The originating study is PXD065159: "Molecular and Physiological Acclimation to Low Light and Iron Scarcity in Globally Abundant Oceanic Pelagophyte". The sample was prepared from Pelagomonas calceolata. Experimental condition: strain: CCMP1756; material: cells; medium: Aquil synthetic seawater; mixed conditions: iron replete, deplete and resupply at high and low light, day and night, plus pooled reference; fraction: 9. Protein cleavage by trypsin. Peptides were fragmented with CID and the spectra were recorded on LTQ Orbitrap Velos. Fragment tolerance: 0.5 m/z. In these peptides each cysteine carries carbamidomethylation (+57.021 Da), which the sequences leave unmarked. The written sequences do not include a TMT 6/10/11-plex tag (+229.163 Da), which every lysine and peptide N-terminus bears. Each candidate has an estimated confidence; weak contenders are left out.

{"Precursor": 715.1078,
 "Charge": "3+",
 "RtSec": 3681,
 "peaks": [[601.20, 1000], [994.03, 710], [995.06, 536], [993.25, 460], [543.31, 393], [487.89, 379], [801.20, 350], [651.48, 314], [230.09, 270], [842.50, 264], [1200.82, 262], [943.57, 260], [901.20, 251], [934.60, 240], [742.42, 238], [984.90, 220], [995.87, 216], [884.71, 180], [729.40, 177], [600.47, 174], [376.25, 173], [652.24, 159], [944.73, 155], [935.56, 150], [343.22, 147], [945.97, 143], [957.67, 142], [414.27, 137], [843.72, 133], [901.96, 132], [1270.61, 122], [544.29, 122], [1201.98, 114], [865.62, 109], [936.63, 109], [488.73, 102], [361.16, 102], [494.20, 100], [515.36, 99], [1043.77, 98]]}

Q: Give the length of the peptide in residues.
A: 12 residues in total.

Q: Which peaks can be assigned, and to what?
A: 343.22 [b1], 376.25 [y1], 414.27 [b2], 487.89 [y4++], 515.36 [a3], 543.31 [b3], 544.29 [b3 iso1], 601.20 [y6++ or y11+++], 651.48 [y7++], 729.40 [b4], 801.20 [y9++], 842.50 [b5], 865.62 [y10++], 884.71 [b11++], 901.20 [y11++], 943.57 [b6], 944.73 [b6 iso1], 957.67 [y4-NH3], 1200.82 [y6], 1201.98 [y6 iso1]

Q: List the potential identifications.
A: LAEWLTPELQKK (confidence 99%)

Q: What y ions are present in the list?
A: y1, y4, y6, y7, y9, y10 and y11.

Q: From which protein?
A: Gfo/Idh/MocA-like oxidoreductase N-terminal domain-containing protein (PCAL00307_LOCUS3702, A0A7S3ZMT5), residues 362 to 373.

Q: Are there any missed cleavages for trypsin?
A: 1 (after K11).